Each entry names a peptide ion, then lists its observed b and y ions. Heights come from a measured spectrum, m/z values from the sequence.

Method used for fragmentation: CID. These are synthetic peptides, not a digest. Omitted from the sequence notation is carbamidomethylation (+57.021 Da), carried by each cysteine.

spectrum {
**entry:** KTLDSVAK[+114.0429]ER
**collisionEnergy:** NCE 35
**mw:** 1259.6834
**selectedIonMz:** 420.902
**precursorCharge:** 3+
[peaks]
{"mz": 617.337, "int": 100} y4
{"mz": 309.172, "int": 88} y4^2
{"mz": 546.299, "int": 77} y3
{"mz": 402.222, "int": 74} y6^2
{"mz": 644.361, "int": 49} b6
{"mz": 545.293, "int": 43} b5
{"mz": 304.162, "int": 39} y2
{"mz": 273.653, "int": 20} y3^2
{"mz": 566.801, "int": 19} y9^2
{"mz": 458.261, "int": 17} b4
{"mz": 479.272, "int": 12} b8^2
{"mz": 358.706, "int": 11} y5^2
{"mz": 715.398, "int": 10} b7
{"mz": 175.119, "int": 9} y1
{"mz": 273.150, "int": 9} b5^2
{"mz": 358.203, "int": 8} b7^2
{"mz": 516.278, "int": 7} y8^2
{"mz": 543.793, "int": 7} b9^2
{"mz": 459.736, "int": 6} y7^2
{"mz": 322.684, "int": 5} b6^2
{"mz": 716.405, "int": 5} y5
{"mz": 343.234, "int": 3} b3
{"mz": 918.464, "int": 2} y7
{"mz": 230.150, "int": 1} b2
}

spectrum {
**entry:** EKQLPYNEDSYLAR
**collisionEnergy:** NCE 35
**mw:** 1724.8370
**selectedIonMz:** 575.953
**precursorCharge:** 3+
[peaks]
{"mz": 614.286, "int": 100} y10^2
{"mz": 724.362, "int": 17} y6
{"mz": 359.240, "int": 15} y3
{"mz": 499.287, "int": 15} b4
{"mz": 609.336, "int": 14} y5
{"mz": 522.303, "int": 11} y4
{"mz": 484.228, "int": 8} y8^2
{"mz": 559.262, "int": 7} b9^2
{"mz": 246.156, "int": 6} y2
{"mz": 501.748, "int": 6} b8^2
{"mz": 853.405, "int": 6} y7
{"mz": 565.759, "int": 5} y9^2
{"mz": 670.828, "int": 5} y11^2
{"mz": 305.171, "int": 4} y5^2
{"mz": 602.778, "int": 4} b10^2
{"mz": 734.857, "int": 4} y12^2
{"mz": 684.309, "int": 3} b11^2
{"mz": 967.448, "int": 3} y8
{"mz": 175.119, "int": 2} y1
{"mz": 258.145, "int": 2} b2
{"mz": 261.655, "int": 2} y4^2
{"mz": 362.685, "int": 2} y6^2
{"mz": 386.203, "int": 2} b3
{"mz": 437.227, "int": 2} b7^2
{"mz": 596.340, "int": 2} b5
{"mz": 740.851, "int": 2} b12^2
{"mz": 759.404, "int": 2} b6
{"mz": 776.370, "int": 2} b13^2
{"mz": 380.205, "int": 1} b6^2
{"mz": 427.206, "int": 1} y7^2
{"mz": 798.904, "int": 1} y13^2
}

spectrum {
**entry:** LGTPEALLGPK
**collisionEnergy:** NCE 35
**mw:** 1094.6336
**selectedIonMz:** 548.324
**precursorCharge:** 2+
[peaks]
{"mz": 412.747, "int": 100} y8^2
{"mz": 824.488, "int": 100} y8
{"mz": 463.271, "int": 62} y9^2
{"mz": 272.160, "int": 23} b3
{"mz": 727.435, "int": 15} y7
{"mz": 301.187, "int": 8} y3
{"mz": 598.392, "int": 8} y6
}

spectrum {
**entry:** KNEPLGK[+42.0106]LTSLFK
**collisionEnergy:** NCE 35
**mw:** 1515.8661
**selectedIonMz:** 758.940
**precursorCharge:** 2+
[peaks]
{"mz": 1145.693, "int": 100} y10
{"mz": 1388.778, "int": 38} y12
{"mz": 573.350, "int": 31} y10^2
{"mz": 694.893, "int": 28} y12^2
{"mz": 1370.768, "int": 27} b12
{"mz": 935.556, "int": 25} y8
{"mz": 1223.699, "int": 23} b11
{"mz": 1274.735, "int": 23} y11
{"mz": 708.429, "int": 22} y6
{"mz": 595.345, "int": 13} y5
{"mz": 494.297, "int": 12} y4
{"mz": 243.145, "int": 10} b2
{"mz": 922.536, "int": 10} b8
{"mz": 1023.583, "int": 10} b9
{"mz": 372.188, "int": 9} b3
{"mz": 685.888, "int": 9} b12^2
{"mz": 809.452, "int": 9} b7
{"mz": 294.181, "int": 8} y2
{"mz": 354.718, "int": 8} y6^2
{"mz": 1048.640, "int": 7} y9
{"mz": 637.871, "int": 6} y11^2
{"mz": 878.535, "int": 6} y7
{"mz": 407.265, "int": 4} y3
{"mz": 582.325, "int": 4} b5
{"mz": 1110.615, "int": 4} b10
{"mz": 555.811, "int": 3} b10^2
{"mz": 612.353, "int": 3} b11^2
{"mz": 639.346, "int": 3} b6
{"mz": 405.229, "int": 2} b7^2
{"mz": 439.771, "int": 2} y7^2
{"mz": 524.824, "int": 2} y9^2
{"mz": 320.177, "int": 1} b6^2
{"mz": 461.771, "int": 1} b8^2
{"mz": 469.241, "int": 1} b4
}